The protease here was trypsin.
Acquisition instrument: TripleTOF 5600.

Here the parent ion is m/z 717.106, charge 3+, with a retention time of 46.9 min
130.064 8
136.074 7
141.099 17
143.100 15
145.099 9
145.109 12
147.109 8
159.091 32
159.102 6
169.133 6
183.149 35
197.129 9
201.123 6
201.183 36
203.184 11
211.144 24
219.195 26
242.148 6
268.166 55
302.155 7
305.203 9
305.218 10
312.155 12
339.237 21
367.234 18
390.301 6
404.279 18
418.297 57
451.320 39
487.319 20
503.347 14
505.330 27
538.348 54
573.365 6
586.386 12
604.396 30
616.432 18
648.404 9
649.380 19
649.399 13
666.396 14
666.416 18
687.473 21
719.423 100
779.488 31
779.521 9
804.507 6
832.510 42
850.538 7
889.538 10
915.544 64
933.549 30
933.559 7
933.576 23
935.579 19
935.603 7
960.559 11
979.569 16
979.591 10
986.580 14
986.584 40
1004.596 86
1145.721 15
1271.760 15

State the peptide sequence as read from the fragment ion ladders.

From precursor m/z 717.106 and charge 3+, the neutral mass comes to 2148.296 Da.

We read the y series from the C-terminus, starting from water plus a proton (19.018):
y1 451.320: +432.302 = K(+304.21)
y2 538.348: +87.028 = S
y3 666.416: +128.068 = Q
y4 779.488: +113.072 = L/I
y 935.579: +156.091 = a gap (could be R, or G + V, in either order)
y 1145.721: +210.142 = a gap (could be L/I + P, in either order)
Remainder from the last y ion to MH+: 1003.58 = residues left unassigned

b-ion ladder, read starting at the N-terminus, from a single proton (1.007):
b1 418.297: +417.290 = L/I with the terminal +304.21
b2 505.330: +87.033 = S
b3 604.396: +99.066 = V
b4 719.423: +115.027 = D
b5 832.510: +113.087 = L/I
b6 933.559: +101.049 = T
b7 1004.596: +71.037 = A
b 1271.760: +267.164 = residues left unassigned

Across the two ladders, b 1271.760 to the complement of y 935.579: 57.03 = G
Across the two ladders, b 1271.760 to the complement of y 779.488: 99.06 = V

The steps fix [iTRAQ8plex]-LSVDLTA(210.142 Da)GVLQSK[iTRAQ8plex], where a mass stands for residues that they leave open. Each L may be isoleucine.

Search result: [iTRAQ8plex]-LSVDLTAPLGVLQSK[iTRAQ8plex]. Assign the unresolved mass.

210.142 = PL (calculated 210.137)
Total: 2148.298 Da calculated, 2148.296 Da from the precursor.

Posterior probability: 99%
Peak identities:
PL-CO internal: 183.149
PL internal: 211.144
LQ internal: 242.148
PLG internal: 268.166
PLGV internal: 367.234
a1: 390.301
b1: 418.297
y1: 451.320
b2-H2O: 487.319
b2: 505.330
y2: 538.348
y8++: 573.365
b3-H2O: 586.386
b3: 604.396
y3-H2O: 648.404
y3-NH3: 649.380
y3: 666.416
b4: 719.423
y4: 779.488
b5: 832.510
b6-H2O: 915.544
b6: 933.559
y6: 935.579
b7-H2O: 986.584
b7: 1004.596
y8: 1145.721
b10: 1271.760